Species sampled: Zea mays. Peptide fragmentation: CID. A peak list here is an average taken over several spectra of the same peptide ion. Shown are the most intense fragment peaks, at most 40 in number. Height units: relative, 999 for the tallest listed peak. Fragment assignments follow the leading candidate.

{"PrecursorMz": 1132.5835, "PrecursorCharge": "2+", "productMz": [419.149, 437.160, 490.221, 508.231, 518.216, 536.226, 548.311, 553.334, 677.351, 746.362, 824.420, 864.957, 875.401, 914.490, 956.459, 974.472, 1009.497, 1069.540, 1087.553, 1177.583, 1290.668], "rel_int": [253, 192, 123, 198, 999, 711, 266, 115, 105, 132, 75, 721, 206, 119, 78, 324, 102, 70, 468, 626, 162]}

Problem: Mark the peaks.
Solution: 548.311 is y4; 677.351 is y5; 824.420 is y6; 1009.497 is y8; 1177.583 is y10; 1290.668 is y11; 864.957 is y15(2+); 914.490 is y16(2+); 437.160 is b4; 536.226 is b5; 746.362 is b7; 875.401 is b8; 974.472 is b9; 1087.553 is b10; 419.149 is b4-18; 518.216 is b5-18; 956.459 is b9-18; 1069.540 is b10-18; 508.231 is a5

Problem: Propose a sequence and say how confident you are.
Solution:
- N[Deamidated]GYTVPLEVLPAGQFEPLYR - 0.99

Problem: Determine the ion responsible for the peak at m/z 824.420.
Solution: That peak, m/z 824.420, is y6: the last 6 residues (FEPLYR), charge 1+.

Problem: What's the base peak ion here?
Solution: m/z 518.216 is labelled b5-18, which refers to the first 5 residues (NGYTV), charge 1+ after loss of water.

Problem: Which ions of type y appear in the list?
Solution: y4, y5, y6, y8, y10, y11, y15 and y16.